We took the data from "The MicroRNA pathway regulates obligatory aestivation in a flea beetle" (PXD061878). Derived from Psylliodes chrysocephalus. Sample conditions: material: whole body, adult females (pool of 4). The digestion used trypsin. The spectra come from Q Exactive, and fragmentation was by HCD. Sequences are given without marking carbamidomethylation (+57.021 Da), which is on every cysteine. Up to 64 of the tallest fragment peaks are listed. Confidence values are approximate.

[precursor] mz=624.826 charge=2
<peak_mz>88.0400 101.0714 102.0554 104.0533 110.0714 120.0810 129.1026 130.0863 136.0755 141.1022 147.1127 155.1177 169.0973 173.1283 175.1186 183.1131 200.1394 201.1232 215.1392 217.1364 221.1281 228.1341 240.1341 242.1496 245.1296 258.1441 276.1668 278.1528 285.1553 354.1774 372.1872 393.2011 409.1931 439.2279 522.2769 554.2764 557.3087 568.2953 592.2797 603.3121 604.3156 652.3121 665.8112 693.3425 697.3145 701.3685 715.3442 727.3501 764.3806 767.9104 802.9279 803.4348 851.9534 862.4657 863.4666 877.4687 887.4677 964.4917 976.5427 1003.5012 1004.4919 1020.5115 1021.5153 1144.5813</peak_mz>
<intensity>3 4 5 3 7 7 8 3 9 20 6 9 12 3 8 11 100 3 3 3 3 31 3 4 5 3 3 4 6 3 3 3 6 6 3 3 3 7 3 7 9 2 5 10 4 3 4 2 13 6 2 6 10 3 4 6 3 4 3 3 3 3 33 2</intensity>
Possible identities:
1) NIGSLAGNLMMK: almost certain, 99%
Matched intensity: 59%
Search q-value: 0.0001
Order not shown by the fragments: N1-I2, G7-N8
Assigned peaks: imm M at 104.05 | y1-H2O at 129.10 | y1-NH3 at 130.09 | y1 at 147.11 | int(SL-CO) at 173.13 | int(SL-H2O) at 183.11 | a2 at 200.14 | int(SL) at 201.12 | int(LM-CO) at 217.14 | b2 at 228.13 | int(IGS-H2O) at 240.13 | int(LAG) at 242.15 | int(LM) at 245.13 | int(IGS) at 258.14 | y2 at 278.15 | b3 at 285.16 | b4-H2O at 354.18 | b4 at 372.19 | y3 at 409.19 | y4 at 522.28 | y6 at 693.34 | y7 at 764.38 | y8 at 877.47 | y9 at 964.49 | y10-H2O at 1003.50 | y10-NH3 at 1004.49 | y10 at 1021.52